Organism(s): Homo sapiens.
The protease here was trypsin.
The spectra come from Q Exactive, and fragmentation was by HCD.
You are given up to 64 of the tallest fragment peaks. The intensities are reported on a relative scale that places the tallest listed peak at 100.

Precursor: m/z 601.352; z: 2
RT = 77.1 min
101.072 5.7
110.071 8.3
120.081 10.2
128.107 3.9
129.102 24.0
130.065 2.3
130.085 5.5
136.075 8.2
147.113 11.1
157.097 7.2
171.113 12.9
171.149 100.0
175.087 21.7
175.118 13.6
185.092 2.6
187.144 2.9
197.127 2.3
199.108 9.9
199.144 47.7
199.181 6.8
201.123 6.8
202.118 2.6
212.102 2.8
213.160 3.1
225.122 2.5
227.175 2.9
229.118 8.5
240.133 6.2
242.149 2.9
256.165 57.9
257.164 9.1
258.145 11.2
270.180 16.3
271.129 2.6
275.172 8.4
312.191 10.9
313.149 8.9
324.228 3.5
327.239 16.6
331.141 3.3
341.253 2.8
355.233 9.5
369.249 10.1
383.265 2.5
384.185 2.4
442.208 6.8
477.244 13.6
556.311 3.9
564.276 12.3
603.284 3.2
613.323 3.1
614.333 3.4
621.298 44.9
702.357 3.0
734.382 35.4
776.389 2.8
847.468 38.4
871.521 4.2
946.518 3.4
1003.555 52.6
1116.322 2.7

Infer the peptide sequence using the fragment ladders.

Precursor (2+) at m/z 601.352: neutral mass 1200.689 Da.

Stepping through the y ions from the C-terminus, beginning from water plus a proton (19.018):
y1 147.113: +128.095 = K
y2 275.172: +128.059 = Q
y? 477.244: +202.072 = a gap, perhaps A + M, or D + S
y? 564.276: +87.032 = S
y? 621.298: +57.022 = G
y? 734.382: +113.084 = L/I
y? 847.468: +113.086 = L/I
y? 1003.555: +156.087 = a gap, perhaps R, or G + V
From the last y ion to the intact peptide (MH+): 198.14 = possibly V + V

Here is the b series, read from the N-terminus and starting from a proton (1.007):
b2 199.144: +198.137 = possibly V + V
b3 256.165: +57.021 = G
b4 355.233: +99.068 = V

The steps fix [gap 198.137]GVLLGS[gap 202.072]QK, where a mass stands for residues that they leave open. I and L are not distinguished.

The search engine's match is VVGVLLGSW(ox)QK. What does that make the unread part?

- VV: calculated 198.137, observed 198.137
- W(ox): calculated 202.074, observed 202.072
Its calculated mass is 1200.687 Da, and the precursor gives 1200.689.

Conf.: 90%
Explained peaks:
101.072,imm(Q)
129.102,y1-H2O
130.085,y1-NH3
147.113,y1
157.097,int VG
171.113,int LG
171.149,a2
199.144,b2
199.181,int LL-CO
213.160,int VL
227.175,int LL
256.165,b3
258.145,y2-NH3
270.180,int GVL
275.172,y2
327.239,a4
331.141,int W(ox)Q
355.233,b4
369.249,int VGVL
383.265,int GVLL
477.244,y3
564.276,y4
603.284,y5-H2O
621.298,y5
734.382,y6
847.468,y7
1003.555,y9